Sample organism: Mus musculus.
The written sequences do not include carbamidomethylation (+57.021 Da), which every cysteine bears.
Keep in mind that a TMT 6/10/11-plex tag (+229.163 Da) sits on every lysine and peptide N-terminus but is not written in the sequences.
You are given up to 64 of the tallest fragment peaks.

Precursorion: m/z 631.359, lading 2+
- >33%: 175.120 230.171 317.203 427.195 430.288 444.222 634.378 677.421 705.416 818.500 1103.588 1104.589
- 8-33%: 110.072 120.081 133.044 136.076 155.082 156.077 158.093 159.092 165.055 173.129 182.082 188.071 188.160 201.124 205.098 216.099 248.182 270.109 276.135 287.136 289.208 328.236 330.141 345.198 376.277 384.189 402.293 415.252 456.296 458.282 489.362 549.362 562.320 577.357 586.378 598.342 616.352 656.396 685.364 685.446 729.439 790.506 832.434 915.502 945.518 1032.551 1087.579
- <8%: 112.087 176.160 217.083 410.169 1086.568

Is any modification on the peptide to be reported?
Yes, as follows: deamidation on N9.

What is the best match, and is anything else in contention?
SLFGALPGN[Deamidated]R (0.99)

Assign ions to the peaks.
imm. R-NH3: 112.09
imm. F: 120.08
int. PG: 155.08
y1-NH3: 158.09
y1: 175.12
int. FG: 205.10
tag ion: 230.17
int. PGN[Deamidated]: 270.11
int. FGA: 276.14
a1: 289.21
b1: 317.20
y3-NH3: 330.14
a2: 402.29
y4-NH3: 427.20
b2: 430.29
y4: 444.22
a3: 549.36
b3: 577.36
b4: 634.38
a5: 677.42
y7: 685.36
b5: 705.42
a6: 790.51
b6: 818.50
y8: 832.43
y9: 945.52

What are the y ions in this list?
y1, y4, y7, y8 and y9.

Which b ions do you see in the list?
b1, b2, b3, b4, b5 and b6.

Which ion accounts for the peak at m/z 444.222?
mz=444.222; ion=y4; description=the last 4 residues (PGNR), charge 1+